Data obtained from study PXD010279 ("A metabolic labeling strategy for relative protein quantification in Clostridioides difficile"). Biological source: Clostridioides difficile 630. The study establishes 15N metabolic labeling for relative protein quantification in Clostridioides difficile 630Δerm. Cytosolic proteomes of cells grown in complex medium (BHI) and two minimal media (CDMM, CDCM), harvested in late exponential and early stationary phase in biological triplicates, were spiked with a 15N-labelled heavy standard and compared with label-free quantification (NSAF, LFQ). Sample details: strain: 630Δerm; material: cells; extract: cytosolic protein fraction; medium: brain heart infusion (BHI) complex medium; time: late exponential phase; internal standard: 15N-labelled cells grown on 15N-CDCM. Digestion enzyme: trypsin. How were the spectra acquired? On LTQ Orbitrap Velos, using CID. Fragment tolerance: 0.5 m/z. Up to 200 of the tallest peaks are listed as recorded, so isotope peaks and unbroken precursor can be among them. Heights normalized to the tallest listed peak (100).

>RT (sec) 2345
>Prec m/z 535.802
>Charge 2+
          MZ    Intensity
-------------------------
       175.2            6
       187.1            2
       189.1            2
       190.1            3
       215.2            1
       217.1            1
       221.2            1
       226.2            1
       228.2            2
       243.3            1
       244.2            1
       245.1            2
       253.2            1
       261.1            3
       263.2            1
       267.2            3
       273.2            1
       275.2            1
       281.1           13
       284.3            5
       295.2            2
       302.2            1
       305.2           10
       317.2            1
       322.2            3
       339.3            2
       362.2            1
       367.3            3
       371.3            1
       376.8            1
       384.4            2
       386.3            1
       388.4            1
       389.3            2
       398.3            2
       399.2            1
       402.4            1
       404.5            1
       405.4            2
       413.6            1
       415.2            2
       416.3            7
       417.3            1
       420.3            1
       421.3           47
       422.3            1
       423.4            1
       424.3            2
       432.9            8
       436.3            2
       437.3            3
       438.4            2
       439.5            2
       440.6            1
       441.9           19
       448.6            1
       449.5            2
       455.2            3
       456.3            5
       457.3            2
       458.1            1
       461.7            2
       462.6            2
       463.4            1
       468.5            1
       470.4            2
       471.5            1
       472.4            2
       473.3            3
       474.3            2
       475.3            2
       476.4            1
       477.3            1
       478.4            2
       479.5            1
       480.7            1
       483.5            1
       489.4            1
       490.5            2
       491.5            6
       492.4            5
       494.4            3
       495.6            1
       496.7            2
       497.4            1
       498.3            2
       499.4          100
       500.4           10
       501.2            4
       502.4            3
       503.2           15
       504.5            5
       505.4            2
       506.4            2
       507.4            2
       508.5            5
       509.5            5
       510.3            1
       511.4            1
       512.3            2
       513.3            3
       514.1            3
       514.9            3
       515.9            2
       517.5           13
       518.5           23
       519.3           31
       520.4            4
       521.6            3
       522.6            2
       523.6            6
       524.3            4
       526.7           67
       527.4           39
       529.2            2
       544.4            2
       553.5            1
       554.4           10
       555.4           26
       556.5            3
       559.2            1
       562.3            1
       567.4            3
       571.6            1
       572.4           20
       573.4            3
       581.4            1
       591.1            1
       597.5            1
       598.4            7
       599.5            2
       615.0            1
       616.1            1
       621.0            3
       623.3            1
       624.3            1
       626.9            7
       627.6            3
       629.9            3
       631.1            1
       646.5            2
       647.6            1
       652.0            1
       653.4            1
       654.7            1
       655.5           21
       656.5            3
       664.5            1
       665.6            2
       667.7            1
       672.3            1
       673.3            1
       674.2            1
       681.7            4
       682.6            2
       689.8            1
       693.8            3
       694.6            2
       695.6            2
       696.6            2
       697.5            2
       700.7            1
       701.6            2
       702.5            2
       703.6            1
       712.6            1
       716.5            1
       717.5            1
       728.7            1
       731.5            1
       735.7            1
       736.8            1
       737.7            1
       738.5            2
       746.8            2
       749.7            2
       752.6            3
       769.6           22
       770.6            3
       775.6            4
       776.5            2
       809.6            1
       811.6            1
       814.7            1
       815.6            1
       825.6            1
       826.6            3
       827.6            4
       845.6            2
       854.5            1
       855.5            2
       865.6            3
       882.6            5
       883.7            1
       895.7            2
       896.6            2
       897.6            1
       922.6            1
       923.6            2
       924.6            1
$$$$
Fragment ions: 175.2 = y1, 499.4 = y4, 598.4 = y5, 655.5 = y6, 769.6 = y7, 882.6 = y8, 441.9 = y8++, 416.3 = b4, 473.3 = b5, 572.4 = b6, 896.6 = b9, 865.6 = y8-NH3, 284.3 = b3-H2O, 456.3 = b5-NH3, 554.4 = b6-H2O, 555.4 = b6-NH3, 526.7 = precursor-H2O++, 417.3 = b4 M+1, 500.4 = y4 M+1, 556.5 = b6-NH3 M+1, 573.4 = b6 M+1, 599.5 = y5 M+1, 656.5 = y6 M+1, 770.6 = y7 M+1, 883.7 = y8 M+1, 897.6 = b9 M+1
Interpretation: STLNGVPNLR, near certain
Mods: none | Elemental formula: C45H79N15O15 | Intensity explained: 41% | Bonds covered: 6 of 9 | Organism: Clostridioides difficile | Neutral mass: 1069.589 Da